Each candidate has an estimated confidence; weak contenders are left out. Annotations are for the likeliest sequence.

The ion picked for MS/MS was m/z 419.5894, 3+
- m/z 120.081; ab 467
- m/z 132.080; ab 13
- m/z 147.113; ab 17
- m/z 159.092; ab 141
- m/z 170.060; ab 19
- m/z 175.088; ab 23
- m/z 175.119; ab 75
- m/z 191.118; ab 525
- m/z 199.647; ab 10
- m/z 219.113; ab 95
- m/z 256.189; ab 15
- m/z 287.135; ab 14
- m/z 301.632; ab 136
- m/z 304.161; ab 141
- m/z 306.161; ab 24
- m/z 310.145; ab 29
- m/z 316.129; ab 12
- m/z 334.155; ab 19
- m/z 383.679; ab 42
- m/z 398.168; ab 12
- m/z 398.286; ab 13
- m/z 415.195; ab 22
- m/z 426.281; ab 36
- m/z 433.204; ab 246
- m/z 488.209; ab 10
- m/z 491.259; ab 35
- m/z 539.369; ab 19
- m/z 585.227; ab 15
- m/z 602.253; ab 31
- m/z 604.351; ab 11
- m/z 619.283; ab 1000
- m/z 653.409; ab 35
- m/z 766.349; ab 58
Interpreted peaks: 147.113: y(1), 398.286: a(4), 426.281: b(4), 491.259: y(4), 539.369: b(5), 604.351: y(5), 653.409: b(6)
Leading candidate: LRGVLNIC(pam)AVK [35%]
Neutral mass: 1255.746 Da

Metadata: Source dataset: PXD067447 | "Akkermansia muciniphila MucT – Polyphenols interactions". This one is from Akkermansia muciniphila ATCC BAA-835. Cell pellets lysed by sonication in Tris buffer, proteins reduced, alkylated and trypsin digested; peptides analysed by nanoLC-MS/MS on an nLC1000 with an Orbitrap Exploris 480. Experimental condition: strain: MucT (ATCC BAA-835); material: cells; medium: basal medium; treatment: vehicle control; time: 21 h. The proteins underwent trypsin digestion. Setup: Orbitrap Exploris 480, HCD.